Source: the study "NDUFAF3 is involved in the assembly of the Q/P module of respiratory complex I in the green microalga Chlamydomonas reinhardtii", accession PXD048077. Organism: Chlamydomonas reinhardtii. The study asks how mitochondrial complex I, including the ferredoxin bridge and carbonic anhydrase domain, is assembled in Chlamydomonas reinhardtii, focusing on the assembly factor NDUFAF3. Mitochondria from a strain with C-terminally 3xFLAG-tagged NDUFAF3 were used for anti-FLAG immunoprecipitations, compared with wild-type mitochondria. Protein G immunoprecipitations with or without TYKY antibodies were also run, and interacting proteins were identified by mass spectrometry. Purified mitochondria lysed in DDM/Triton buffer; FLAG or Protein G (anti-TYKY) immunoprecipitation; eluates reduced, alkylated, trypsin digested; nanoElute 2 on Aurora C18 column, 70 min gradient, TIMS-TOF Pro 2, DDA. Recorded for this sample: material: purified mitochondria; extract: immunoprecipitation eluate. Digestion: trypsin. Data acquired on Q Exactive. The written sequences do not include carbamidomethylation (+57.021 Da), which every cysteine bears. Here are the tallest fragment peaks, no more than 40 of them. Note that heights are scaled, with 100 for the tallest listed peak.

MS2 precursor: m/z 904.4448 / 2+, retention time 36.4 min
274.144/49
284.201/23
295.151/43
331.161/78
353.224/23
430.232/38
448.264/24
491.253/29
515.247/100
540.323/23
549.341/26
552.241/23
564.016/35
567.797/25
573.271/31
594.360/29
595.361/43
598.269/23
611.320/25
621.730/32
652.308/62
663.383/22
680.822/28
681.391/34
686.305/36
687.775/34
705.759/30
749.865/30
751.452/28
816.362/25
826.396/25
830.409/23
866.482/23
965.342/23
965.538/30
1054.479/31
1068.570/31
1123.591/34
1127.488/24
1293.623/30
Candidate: LLGNPVSPSGAEGGGPSGPSA
Match probability: 90%
Modifications: none | Monoisotopic mass: 1806.8748 Da | Matched intensity: 32% | Bonds covered: 7 of 20 | Protein: Uncharacterized protein (CHLRE_02g077200v5, A0A2K3E093) | Protein's organism: Chlamydomonas reinhardtii | Measured neutral mass: 1806.875 Da | Cleavage: one end was not made by the enzyme | Residues whose order the peaks leave open: L1-G3, N4-V6, P8-E12, P16-S17, P19-A21
Peak assignments:
515.247	y6
331.161	y4
274.144	y3
686.305	y9
681.391	b7
1293.623	b15
594.360	b6
1127.488	y14
284.201	b3
663.383	b7-18